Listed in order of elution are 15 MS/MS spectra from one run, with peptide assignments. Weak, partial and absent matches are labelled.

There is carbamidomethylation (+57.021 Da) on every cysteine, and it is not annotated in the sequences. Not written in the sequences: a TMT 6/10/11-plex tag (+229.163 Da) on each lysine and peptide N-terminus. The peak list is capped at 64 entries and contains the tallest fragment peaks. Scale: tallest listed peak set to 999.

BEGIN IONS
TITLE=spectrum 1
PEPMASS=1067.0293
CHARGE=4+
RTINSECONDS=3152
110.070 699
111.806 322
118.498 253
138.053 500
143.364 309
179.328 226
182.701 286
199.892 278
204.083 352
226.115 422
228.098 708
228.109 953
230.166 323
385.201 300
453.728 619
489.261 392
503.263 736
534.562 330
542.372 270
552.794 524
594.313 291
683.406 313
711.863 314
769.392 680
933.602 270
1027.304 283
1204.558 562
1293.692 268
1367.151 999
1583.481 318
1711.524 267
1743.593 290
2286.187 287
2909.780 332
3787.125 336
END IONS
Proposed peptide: SDVTHHVVTSQLPQVPSGAGSRPVGEQEEEEYETK
Confidence in the match: about even, 60%
Not ruled out: something unlisted, about even, 40%
Annotated peaks:
* 503.263 = b_7++
* 110.070 = Imm-H
* 769.392 = b_5
* 453.728 = b_6++
* 1204.558 = y_20++
* 552.794 = b_8++
* 230.166 = tag ion
* 385.201 = b_5++
* 594.313 = b_9-H2O++

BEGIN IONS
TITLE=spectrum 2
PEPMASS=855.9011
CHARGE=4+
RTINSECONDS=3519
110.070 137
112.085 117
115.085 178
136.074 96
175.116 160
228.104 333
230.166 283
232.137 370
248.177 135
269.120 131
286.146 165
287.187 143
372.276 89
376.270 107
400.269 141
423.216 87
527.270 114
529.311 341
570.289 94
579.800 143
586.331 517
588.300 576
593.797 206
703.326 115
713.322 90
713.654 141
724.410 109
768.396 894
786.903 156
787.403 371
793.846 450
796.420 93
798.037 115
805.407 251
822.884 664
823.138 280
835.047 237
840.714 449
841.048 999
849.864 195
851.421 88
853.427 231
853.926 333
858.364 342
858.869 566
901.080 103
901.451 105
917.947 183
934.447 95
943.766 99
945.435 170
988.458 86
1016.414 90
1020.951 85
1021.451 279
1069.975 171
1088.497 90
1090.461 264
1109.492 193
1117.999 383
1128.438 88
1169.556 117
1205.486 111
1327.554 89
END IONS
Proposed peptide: unknown

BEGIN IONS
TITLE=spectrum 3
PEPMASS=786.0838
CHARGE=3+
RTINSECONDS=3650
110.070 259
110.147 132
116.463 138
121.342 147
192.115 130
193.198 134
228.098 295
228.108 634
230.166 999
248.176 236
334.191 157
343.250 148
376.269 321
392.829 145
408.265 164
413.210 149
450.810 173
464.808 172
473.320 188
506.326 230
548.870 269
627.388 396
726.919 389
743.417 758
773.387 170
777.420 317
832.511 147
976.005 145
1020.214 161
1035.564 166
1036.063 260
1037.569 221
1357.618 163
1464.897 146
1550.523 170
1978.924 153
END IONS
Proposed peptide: not identified

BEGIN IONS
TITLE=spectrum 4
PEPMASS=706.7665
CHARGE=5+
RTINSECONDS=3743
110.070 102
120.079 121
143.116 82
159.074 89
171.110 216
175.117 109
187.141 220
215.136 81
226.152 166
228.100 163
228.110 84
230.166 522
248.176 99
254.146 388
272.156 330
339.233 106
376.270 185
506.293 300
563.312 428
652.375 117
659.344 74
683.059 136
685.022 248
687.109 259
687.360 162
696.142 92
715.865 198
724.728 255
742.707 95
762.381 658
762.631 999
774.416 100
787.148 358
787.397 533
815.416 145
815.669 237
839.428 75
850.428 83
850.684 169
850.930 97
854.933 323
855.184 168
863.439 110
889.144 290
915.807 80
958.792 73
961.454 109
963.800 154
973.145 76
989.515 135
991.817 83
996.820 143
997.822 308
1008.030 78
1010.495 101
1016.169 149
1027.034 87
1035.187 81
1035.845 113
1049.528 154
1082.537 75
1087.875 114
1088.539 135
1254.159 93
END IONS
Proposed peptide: unknown

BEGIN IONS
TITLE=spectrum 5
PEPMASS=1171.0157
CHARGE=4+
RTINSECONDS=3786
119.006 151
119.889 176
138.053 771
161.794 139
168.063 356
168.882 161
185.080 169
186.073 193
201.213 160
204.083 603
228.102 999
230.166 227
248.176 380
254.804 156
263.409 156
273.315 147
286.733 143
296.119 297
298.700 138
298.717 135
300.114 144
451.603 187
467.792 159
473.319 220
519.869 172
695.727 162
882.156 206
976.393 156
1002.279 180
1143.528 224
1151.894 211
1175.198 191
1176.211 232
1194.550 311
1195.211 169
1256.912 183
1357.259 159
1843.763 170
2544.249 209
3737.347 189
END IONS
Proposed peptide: unidentified

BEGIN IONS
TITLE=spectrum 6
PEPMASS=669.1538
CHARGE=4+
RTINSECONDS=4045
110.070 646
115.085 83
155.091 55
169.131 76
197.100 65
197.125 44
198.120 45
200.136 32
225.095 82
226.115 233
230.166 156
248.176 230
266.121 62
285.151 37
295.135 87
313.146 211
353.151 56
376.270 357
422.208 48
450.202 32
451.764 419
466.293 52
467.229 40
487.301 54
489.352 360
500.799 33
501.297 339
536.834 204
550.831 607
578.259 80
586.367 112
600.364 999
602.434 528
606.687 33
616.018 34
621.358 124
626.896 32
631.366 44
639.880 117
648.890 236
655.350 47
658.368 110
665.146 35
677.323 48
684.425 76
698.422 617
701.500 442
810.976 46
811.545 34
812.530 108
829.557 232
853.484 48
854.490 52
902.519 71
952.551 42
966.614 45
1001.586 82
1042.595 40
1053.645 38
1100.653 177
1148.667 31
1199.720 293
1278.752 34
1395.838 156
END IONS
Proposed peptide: no peptide assigned

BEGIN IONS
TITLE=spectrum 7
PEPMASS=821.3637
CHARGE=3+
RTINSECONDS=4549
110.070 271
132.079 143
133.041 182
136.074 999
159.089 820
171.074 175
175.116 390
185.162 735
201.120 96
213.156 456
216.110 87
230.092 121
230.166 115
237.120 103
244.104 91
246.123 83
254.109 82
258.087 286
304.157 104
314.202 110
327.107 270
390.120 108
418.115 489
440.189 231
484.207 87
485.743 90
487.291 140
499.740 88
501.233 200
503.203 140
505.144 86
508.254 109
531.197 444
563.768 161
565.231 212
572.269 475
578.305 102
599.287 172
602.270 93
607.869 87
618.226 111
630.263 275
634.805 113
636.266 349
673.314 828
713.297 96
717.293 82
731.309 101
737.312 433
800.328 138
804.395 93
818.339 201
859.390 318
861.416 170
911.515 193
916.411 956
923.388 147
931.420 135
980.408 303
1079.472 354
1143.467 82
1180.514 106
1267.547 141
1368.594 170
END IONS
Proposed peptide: unassigned

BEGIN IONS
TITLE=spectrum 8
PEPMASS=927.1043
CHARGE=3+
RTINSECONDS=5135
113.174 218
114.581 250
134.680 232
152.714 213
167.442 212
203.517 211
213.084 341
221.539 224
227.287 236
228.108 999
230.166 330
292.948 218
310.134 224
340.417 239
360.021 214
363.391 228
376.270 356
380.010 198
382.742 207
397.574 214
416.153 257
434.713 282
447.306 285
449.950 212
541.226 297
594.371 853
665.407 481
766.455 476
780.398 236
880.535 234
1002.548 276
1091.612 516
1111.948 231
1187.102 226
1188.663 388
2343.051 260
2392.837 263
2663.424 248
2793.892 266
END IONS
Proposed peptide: no peptide assigned

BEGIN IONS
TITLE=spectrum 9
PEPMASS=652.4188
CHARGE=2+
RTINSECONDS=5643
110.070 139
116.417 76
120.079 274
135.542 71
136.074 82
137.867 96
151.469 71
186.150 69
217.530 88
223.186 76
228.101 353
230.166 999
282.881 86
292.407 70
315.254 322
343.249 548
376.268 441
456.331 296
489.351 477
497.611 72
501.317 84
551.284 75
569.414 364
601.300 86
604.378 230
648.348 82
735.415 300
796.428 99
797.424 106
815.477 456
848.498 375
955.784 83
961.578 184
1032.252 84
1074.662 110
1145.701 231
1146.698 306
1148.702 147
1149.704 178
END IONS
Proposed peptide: LILMDLK
Confidence in the match: highly likely, 95%
Not ruled out: n/a
PTMs: only the fixed ones
Error: -9.2 ppm
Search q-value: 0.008
Protein match: Protein misato homolog 1 (Msto1, Q2YDW2)
Annotated peaks:
* 230.166 = tag ion
* 343.249 = b_1
* 489.351 = y_2
* 815.477 = b_5
* 376.268 = y_1
* 848.498 = y_5
* 569.414 = b_3
* 315.254 = a_1
* 735.415 = y_4
* 456.331 = b_2
* 604.378 = y_3
* 961.578 = y_6

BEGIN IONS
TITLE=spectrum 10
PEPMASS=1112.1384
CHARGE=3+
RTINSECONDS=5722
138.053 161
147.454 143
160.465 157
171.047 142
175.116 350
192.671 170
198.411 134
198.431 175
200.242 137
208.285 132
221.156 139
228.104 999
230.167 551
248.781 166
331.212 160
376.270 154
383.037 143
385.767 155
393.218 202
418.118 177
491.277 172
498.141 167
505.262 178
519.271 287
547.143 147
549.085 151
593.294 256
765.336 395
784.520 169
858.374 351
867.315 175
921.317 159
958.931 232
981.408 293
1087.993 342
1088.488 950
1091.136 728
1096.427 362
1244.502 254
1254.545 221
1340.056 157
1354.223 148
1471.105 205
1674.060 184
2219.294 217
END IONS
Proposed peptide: TGMMDTDDFRACLISM[Oxidation]GYNMGEAEFAR
Confidence in the match: more likely than not, 80%
Not ruled out: TGMMDTDDFRACLISMGYNM[Oxidation]GEAEFAR, less likely, 10%
Protein match: F-actin cross-linking protein (Actn1, A1BN54)
Annotated peaks (first sequence):
* 230.167 = tag ion
* 765.336 = b_5
* 1096.427 = b_8
* 175.116 = y_1
* 981.408 = b_7
* 519.271 = b_3
* 593.294 = y_5
* 393.218 = y_3
* 491.277 = a_3
* 331.212 = b_1

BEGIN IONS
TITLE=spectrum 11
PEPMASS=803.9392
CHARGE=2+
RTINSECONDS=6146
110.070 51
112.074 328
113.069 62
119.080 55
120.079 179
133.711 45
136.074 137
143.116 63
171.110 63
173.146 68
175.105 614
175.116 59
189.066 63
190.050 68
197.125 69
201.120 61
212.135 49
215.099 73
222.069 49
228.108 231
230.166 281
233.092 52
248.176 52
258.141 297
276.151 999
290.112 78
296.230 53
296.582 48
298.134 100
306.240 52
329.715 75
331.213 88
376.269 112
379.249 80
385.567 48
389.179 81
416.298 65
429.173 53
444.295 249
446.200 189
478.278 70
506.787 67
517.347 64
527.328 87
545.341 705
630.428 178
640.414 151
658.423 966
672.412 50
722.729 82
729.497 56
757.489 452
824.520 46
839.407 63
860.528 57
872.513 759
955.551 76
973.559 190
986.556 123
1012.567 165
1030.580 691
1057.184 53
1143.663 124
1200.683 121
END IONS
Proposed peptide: unknown

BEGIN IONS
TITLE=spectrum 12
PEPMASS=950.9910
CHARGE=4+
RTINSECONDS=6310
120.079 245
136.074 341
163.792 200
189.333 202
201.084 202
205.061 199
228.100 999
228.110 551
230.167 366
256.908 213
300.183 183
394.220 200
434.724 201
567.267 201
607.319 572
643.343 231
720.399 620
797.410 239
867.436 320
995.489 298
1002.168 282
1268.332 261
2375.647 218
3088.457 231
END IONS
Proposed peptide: no reliable match

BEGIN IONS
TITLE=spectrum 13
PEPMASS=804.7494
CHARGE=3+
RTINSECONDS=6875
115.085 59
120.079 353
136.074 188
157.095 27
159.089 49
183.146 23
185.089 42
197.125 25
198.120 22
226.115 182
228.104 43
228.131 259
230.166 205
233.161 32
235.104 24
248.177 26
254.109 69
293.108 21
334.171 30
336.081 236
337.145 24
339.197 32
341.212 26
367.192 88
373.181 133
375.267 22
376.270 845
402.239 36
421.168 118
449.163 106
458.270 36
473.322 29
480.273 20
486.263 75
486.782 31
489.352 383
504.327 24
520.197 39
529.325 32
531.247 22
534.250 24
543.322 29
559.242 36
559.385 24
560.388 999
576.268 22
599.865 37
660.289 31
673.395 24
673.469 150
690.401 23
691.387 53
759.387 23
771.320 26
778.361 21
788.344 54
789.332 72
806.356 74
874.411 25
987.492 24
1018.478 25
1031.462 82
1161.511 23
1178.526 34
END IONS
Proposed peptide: not identified

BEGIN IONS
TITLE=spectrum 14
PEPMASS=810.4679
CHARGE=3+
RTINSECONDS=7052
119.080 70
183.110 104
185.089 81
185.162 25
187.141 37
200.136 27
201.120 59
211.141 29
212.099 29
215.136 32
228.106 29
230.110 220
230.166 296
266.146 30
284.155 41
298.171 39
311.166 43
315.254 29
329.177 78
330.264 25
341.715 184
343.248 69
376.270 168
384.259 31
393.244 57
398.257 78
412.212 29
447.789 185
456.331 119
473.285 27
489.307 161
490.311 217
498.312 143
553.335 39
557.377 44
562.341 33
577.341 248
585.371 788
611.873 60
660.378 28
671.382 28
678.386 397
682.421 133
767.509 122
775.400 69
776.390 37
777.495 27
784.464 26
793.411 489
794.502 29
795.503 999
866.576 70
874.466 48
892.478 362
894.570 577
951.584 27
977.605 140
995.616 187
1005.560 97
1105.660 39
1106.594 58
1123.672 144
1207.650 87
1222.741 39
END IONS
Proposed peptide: LLEPLVTQVTTLVNTSNK as its M+1 isotope
Confidence in the match: highly likely, 90%
Not ruled out: n/a
PTMs: only the fixed ones
Annotated peaks:
* 795.503 = b_5
* 585.371 = b_3
* 894.570 = b_6
* 678.386 = y_4
* 230.166 = tag ion
* 577.341 = y_3
* 230.110 = int. TQ
* 490.311 = y_2
* 995.616 = b_7
* 376.270 = y_1
* 1123.672 = b_8
* 977.605 = b_7-H2O
* 682.421 = b_4
* 767.509 = a_5
* 456.331 = b_2
* 183.110 = int. VT-H2O
* 329.177 = int. VTQ
* 866.576 = a_6
* 343.248 = b_1
* 775.400 = y_5-NH3
* 201.120 = int. VT
* 874.466 = y_6-NH3
* 557.377 = a_3
* 311.166 = int. VTQ-H2O
* 1105.660 = b_8-H2O
* 1222.741 = b_9
* 187.141 = int. TL-CO
* 215.136 = int. TL
* 211.141 = int. PL
* 212.099 = int. TQ-H2O
* 315.254 = a_1
* 660.378 = y_4-H2O
* 777.495 = b_5-H2O
* 473.285 = y_2-NH3

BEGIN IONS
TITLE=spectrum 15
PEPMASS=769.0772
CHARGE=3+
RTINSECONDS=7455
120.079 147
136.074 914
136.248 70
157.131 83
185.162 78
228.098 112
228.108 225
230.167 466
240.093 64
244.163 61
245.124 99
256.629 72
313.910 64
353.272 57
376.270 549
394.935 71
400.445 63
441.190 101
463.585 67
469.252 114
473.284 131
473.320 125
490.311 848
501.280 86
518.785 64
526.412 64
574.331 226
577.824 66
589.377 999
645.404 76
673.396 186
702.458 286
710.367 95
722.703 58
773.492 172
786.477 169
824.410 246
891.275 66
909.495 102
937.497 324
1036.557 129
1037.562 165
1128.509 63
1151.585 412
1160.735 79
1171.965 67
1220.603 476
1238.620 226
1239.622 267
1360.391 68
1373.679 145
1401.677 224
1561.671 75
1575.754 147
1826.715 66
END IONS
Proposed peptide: none found

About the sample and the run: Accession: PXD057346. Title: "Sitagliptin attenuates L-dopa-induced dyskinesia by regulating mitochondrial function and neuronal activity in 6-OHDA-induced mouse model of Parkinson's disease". The origin of the sample is Mus musculus. The study tests whether sitagliptin, an antidiabetic drug, reduces L-dopa-induced dyskinesia in a mouse model of Parkinson's disease made by unilateral 6-OHDA lesion. Lesioned mice received L-dopa with vehicle or with sitagliptin for 11 days, and striatal proteomes were compared by TMT 11-plex labelling with high-pH fractionation. Protein cleavage by trypsin. Peptides were fragmented with HCD and the spectra were recorded on Orbitrap Exploris 240.